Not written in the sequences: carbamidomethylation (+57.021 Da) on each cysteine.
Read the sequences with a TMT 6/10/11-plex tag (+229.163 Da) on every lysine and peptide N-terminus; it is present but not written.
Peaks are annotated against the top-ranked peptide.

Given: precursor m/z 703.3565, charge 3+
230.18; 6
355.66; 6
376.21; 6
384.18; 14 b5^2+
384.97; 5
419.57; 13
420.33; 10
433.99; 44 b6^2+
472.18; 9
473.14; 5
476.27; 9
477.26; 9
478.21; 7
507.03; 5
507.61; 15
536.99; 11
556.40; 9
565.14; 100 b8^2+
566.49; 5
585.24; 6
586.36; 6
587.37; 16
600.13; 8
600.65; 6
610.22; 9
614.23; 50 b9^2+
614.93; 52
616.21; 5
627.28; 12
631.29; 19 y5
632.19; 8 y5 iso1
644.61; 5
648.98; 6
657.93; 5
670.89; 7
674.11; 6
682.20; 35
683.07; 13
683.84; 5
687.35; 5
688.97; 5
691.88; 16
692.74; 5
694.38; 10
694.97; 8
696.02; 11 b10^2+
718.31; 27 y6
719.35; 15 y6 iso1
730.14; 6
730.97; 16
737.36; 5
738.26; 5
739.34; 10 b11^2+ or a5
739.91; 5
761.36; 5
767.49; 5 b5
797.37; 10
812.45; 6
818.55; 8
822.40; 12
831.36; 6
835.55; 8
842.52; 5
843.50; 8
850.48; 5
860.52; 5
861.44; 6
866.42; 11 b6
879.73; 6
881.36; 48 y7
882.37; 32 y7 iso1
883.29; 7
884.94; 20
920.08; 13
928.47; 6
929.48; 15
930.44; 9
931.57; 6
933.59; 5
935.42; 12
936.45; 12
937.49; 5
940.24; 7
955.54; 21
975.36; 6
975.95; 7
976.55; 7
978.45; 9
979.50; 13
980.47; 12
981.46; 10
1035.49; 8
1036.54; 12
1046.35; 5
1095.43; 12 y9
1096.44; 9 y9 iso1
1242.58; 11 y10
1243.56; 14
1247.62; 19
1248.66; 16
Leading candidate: THNQGVFDVYSPDMLR
Est. probability: 0.99
Alternative assignments: n/a
Calculated monoisotopic mass: 2107.0360 Da | Precursor error: +5.5 ppm | Explained intensity: 35% | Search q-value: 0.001 | Source protein: PFL-like enzyme TdcE (tdcE, P42632) | Protein positions: 148-163 | Taxon: Escherichia coli | Measured neutral mass: 2107.048 Da

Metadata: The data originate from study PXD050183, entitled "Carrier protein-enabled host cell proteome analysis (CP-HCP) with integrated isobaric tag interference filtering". The sample was sourced from Escherichia coli. The sample: strain: DH5-alpha; material: cell lysate digest; medium: LB broth. The protein sample was treated with trypsin for digestion. Fragmentation by CID; spectra measured on Orbitrap Fusion. Fragment tolerance: 0.5 m/z.